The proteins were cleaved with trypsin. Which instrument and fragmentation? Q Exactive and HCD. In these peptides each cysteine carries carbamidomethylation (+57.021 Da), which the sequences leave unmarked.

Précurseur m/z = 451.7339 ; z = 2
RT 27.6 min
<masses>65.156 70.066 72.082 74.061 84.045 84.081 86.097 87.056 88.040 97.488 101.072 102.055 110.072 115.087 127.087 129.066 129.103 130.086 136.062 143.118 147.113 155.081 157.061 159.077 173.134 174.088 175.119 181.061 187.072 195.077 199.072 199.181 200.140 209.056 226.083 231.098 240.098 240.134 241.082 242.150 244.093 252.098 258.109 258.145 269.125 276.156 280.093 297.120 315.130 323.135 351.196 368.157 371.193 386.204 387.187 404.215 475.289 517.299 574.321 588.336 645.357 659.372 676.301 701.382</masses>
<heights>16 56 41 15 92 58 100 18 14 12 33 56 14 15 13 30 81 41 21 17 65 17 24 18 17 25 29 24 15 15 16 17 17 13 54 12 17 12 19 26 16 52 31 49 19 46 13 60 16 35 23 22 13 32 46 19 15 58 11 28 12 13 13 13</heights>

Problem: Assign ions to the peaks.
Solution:
y1 +K	147.113
y2 +E	276.156
y3 +Q	404.215
y4 +L	517.299
y5 +Q	645.357
b2 +EQ	258.109
y1-H2O	129.103
y1-NH3	130.086
y2-H2O	258.145
y3-H2O	386.204
y3-NH3	387.187
b2-H2O	240.098
b2-NH3	241.082
b3-H2O	368.157
a1	102.055
int LQE	371.193
immonium E-H2O	84.045
immonium K-NH3	84.081
immonium L/I	86.097
immonium Q	101.072

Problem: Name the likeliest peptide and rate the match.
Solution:
  EQQLQEK (90%)

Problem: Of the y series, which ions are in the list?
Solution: y1, y2, y3, y4 and y5.

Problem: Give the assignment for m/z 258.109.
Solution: m/z 258.109 is labelled b2, which refers to the first 2 residues (EQ), charge 1+.